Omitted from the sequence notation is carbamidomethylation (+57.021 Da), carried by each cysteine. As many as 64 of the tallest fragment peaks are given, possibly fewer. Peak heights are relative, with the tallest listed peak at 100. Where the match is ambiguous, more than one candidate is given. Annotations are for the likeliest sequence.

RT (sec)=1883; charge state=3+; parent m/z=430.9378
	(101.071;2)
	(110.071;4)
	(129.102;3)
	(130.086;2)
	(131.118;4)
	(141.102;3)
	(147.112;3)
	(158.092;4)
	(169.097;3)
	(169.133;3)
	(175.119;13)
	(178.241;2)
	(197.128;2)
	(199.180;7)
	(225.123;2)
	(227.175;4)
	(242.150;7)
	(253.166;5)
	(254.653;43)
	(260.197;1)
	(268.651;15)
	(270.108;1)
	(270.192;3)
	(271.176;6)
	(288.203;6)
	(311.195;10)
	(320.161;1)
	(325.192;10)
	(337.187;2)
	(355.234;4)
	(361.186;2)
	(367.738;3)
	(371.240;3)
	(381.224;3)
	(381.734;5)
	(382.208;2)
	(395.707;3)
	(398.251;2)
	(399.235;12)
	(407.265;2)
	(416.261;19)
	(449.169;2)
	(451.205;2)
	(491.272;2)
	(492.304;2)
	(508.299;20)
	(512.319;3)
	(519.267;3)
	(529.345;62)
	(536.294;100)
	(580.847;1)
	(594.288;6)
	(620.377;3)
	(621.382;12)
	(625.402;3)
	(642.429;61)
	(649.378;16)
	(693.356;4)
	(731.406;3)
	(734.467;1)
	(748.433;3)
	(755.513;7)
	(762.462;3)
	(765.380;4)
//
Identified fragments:
- imm(Q), 101.07
- imm(H), 110.07
- y1-NH3, 158.09
- y1, 175.12
- int. IL-CO, 199.18
- int. IL, 227.18
- int. LQ, 242.15
- b2-NH3, 253.17
- b4^2, 268.65
- b2, 270.19
- y2-NH3, 271.18
- y2, 288.20
- b5^2, 325.19
- int. LLQ, 355.23
- a3, 371.24
- b3-H2O, 381.22
- b6^2, 381.73
- b3-NH3, 382.21
- y3-H2O, 398.25
- b3, 399.24
- y3, 416.26
- a4, 508.30
- y4-NH3, 512.32
- b4-NH3, 519.27
- y4, 529.35
- b4, 536.29
- y9-NH3^2, 580.85
- a5, 621.38
- y5-NH3, 625.40
- y5, 642.43
- b5, 649.38
- a6, 734.47
- y6, 755.51
- b6, 762.46
Top hit: LREHILLQLR
Match probability: 99%
Mods: none; Formula: C58H103N19O14; Backbone bonds with an ion: 8 of 9; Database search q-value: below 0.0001; From protein: Fructose-1,6-bisphosphatase class 3 (fbp, A0A2D3L4N5); Position in protein: 397-406; Protein's organism: Prevotella intermedia; Observed mass: 1289.792 Da; Order not shown by the fragments: L1-R2

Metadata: Organism of origin: Prevotella intermedia ATCC 25611 = DSM 20706. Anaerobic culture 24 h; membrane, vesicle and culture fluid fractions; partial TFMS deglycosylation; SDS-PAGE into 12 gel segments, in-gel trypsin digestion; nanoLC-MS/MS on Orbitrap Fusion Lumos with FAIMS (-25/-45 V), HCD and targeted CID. The sample: strain: ATCC 25611; medium: brain-heart infusion and tryptic soy broth with hemin, vitamin K and cysteine; time: 24 h growth. The protease used was trypsin. Data were collected on Orbitrap Fusion Lumos.